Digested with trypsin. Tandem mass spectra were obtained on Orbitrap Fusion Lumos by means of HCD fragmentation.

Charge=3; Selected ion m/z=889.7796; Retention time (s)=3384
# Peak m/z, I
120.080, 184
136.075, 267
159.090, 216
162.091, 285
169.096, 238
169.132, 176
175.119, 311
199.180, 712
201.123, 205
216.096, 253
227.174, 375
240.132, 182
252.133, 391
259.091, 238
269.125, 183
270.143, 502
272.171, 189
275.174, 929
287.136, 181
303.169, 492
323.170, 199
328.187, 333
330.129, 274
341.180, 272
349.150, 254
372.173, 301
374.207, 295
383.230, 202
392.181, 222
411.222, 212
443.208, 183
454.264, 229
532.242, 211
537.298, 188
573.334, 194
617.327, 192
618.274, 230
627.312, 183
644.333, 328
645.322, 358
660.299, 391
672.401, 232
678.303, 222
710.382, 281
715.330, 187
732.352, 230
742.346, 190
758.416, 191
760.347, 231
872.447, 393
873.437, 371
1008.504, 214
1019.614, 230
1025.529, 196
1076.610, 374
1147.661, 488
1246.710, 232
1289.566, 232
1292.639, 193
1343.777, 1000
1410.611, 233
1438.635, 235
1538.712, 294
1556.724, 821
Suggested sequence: [+26.0157]-IYAEDPSNNFM[+15.9949]PVAGPLVHLSTPR, 85%
PTMs: an acetaldehyde adduct on the N-terminus and oxidation on M11
Precursor error: +0.3 ppm
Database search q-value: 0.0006
Peak assignments: 1343.777 [y13] | 275.174 [a2] | 303.169 [b2] | 1147.661 [y11] | 1076.610 [y10] | 175.119 [y1] | 374.207 [b3] | 710.382 [y6] | 136.075 [immonium Y] | 672.401 [y13²⁺] | 1246.710 [y12] | 1019.614 [y9] | 618.274 [b5] | 1025.529 [y19²⁺] | 573.334 [y5] | 272.171 [y2] | 715.330 [b6] | 120.080 [immonium F]